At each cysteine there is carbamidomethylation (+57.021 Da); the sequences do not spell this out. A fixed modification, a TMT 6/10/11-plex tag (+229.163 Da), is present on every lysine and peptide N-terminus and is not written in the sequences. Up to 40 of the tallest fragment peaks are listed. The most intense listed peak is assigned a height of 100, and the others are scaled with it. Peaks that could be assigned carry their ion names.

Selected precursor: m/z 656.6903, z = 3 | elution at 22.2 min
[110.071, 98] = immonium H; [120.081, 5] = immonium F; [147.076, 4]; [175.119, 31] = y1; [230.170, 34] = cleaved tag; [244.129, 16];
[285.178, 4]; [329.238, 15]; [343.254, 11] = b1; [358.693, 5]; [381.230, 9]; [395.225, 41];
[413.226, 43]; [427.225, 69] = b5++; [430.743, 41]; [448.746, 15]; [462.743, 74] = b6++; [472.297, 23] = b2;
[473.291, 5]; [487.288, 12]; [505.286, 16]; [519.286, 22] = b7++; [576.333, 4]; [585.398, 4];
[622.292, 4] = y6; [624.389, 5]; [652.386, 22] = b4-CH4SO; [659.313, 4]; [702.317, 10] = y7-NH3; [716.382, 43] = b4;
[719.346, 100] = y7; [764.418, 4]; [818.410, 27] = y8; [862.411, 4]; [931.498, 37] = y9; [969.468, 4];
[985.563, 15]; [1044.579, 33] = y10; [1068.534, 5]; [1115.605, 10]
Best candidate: LEPM(+15.99)HAILVPGGFGER
Confidence: 99%
PTMs: oxidation on M4
Elemental formula: C86[13C]4H143N22[15N]O24S
Error: -0.6 ppm
Share of listed intensity explained: 69%
Backbone bonds with an ion: 10 of 15
Species: Qipengyuania flava
Neutral mass: 1967.049 Da
Order not shown by the fragments: P3-M4, G11-E15

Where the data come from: Sample origin: Qipengyuania flava. The study asks how the cold-seep bacterium Erythrobacter flavus 21-3, which lacks the Sox complex, oxidises thiosulfate and makes zero-valent sulfur. TMT proteomics compared cells grown in 2216E medium with or without 40 mM thiosulfate, harvested at 18 h and 36 h, in three biological replicates. Candidate genes were then tested with knockout mutants. Recorded for this sample: strain: 21-3; genome: CP032228; material: cells; genotype: wild type; medium: 2216E marine broth in artificial seawater. The protease here was trypsin. How were the spectra acquired? On Q Exactive Plus, using HCD.